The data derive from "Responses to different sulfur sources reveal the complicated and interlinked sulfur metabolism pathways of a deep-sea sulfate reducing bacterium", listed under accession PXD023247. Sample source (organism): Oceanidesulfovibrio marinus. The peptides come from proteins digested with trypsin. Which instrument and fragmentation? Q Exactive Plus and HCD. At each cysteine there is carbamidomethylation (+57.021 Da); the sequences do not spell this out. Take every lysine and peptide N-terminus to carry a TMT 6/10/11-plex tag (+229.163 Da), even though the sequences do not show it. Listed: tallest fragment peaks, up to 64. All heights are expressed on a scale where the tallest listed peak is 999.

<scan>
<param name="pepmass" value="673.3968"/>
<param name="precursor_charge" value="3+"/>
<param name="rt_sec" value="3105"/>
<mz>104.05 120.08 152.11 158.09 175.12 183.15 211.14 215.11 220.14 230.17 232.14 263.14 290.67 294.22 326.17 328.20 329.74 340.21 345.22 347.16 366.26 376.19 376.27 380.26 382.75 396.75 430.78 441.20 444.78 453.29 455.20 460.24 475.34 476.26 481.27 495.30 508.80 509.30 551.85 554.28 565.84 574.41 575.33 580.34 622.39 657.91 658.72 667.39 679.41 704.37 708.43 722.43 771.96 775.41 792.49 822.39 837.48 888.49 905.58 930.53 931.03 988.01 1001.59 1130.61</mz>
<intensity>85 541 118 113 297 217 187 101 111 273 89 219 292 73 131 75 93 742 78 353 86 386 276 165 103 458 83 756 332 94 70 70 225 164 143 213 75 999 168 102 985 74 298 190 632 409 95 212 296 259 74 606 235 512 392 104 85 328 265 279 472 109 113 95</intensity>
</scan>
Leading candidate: KATEELLAEVMLGR [very strong]
Mods: only the fixed ones
Formula: C83[13C]8H158N20[15N]2O26S
Calculated mass: 2017.1647 Da
Intensity explained: 47%
Bonds covered: 13 of 13
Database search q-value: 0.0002
Protein match: Thiamine-phosphate synthase (thiE, A0ABX6NDD4)
Organism: Oceanidesulfovibrio marinus
Ions assigned: y1 175.12, y2 232.14, y3 345.22, y4 476.26, y5 575.33, y6 704.37, y7 775.41, y8 888.49, y9 1001.59, y10 1130.61, b1^2 294.22, b2^2 329.74, b3^2 380.26, b4^2 444.78, b5^2 509.30, b6^2 565.84, b7^2 622.39, b8^2 657.91, b9^2 722.43, b10^2 771.96, b11^2 837.48, y1-17 158.09, y2-17 215.11, y3-17 328.20, precursor-18^3 667.39, M immonium 104.05, tag ion 230.17